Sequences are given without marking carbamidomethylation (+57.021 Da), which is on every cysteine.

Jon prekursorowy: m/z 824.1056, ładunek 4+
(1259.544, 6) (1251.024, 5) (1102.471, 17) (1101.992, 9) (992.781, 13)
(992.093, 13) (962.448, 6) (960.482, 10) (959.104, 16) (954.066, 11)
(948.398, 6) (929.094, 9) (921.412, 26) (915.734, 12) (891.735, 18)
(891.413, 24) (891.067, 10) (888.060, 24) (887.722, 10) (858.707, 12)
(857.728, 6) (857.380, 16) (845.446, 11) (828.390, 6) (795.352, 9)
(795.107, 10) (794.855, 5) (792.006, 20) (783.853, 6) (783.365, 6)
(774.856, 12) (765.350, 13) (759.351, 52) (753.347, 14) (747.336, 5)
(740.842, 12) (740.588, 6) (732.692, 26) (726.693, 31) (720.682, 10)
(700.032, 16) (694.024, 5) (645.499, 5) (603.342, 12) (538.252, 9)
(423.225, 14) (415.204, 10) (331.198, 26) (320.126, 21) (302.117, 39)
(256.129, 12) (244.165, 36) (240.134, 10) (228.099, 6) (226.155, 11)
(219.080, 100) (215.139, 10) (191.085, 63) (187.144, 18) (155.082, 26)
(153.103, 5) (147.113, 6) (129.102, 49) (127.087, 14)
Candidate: M[Oxidation]ATLTSGGEKPNKDLESCS[Phospho]DDDNQGSKSPK at M+1 (0.40); M[Oxidation]ATLTSGGEKPNKDLES[Phospho]CSDDDNQGSKSPK at M+1 (0.25); M[Oxidation]ATLTS[Phospho]GGEKPNKDLESCSDDDNQGSKSPK at M+1 (0.10); M[Oxidation]ATLTSGGEKPN[Deamidated]KDLES[Phospho]CSDDDNQGSKSPK (0.05); another sequence or form (0.20)
Precursor neutral mass: 3292.393 Da (M+1 peak)
Ions assigned for the leading candidate:
y(1)-H2O: 129.102
y(1): 147.113
b(2)-CH4SO: 155.082
a(2): 191.085
b(2): 219.080
y(2)-H2O: 226.155
y(2): 244.165
b(3)-CH4SO: 256.129
b(3)-H2O: 302.117
b(3): 320.126
y(3): 331.198
b(4)-H2O: 415.204
y(8)++: 423.225
y(10)++: 538.252
y(6): 603.342
y(8): 845.446
y(26)+++: 954.066
y(9): 960.482
y(20)-H3PO4++: 1101.992
y(12)-H3PO4: 1259.544

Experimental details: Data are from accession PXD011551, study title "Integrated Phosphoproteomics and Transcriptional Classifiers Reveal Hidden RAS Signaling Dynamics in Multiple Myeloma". The analysed material came from Homo sapiens. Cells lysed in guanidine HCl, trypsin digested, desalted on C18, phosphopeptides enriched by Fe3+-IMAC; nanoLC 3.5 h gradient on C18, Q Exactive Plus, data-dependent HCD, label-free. Sample details: health: multiple myeloma; strain: AMO-1; extract: phosphopeptide enrichment (Fe3+-IMAC). Proteins were proteolysed with trypsin. Instrument used: Q Exactive Plus. Fragmentation used: HCD.